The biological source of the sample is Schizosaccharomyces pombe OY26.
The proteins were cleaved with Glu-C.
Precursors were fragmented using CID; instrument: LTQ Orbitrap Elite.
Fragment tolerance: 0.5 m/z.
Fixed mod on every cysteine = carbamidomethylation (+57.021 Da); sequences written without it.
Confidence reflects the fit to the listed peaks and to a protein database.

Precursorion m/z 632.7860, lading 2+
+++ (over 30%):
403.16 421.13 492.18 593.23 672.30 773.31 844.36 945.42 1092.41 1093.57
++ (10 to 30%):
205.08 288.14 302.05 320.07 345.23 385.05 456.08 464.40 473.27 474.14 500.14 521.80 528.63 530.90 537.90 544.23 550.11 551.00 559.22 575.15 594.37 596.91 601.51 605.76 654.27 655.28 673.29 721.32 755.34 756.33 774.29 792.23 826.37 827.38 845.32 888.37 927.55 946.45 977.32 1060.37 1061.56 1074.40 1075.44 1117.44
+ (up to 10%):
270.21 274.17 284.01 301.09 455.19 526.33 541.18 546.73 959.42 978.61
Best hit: TADGKAQTATDGE, almost certain
Formula: C49H81N15O24; Monoisotopic mass: 1263.5579 Da; Explained intensity: 70%; Bonds covered: 11 of 12; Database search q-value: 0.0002; From protein: Meiotically up-regulated protein C8C9.04 (SPAC8C9.04, O14273); Residues: 615-627; Measured neutral mass: 1263.557 Da
Labelled peaks:
ion	m/z
b(9)	844.36
y(6)	593.23
b(7)	672.30
b(8)	773.31
b(10)	945.42
y(11)	1092.41
y(4)	421.13
y(5)	492.18
y(11) iso1	1093.57
b(9) iso1	845.32
b(11)	1060.37
y(6)-H2O	575.15
b(7) iso1	673.29
b(10) iso1	946.45
b(5)	473.27
y(3)	320.07
y(10)	977.32
b(9)-H2O	826.37
y(11)-H2O	1074.40
b(6)	544.23
b(7)-H2O	654.27
y(6) iso1	594.37
y(2)	205.08
y(3)-H2O	302.05
y(8)	792.23
b(8)-H2O	755.34
b(3)	288.14
b(12)	1117.44
b(11) iso1	1061.56
y(7)	721.32
b(5)-NH3	456.08
b(4)	345.23
y(10)-H2O	959.42
y(11)++	546.73
b(5)-H2O	455.19
b(3)-H2O	270.21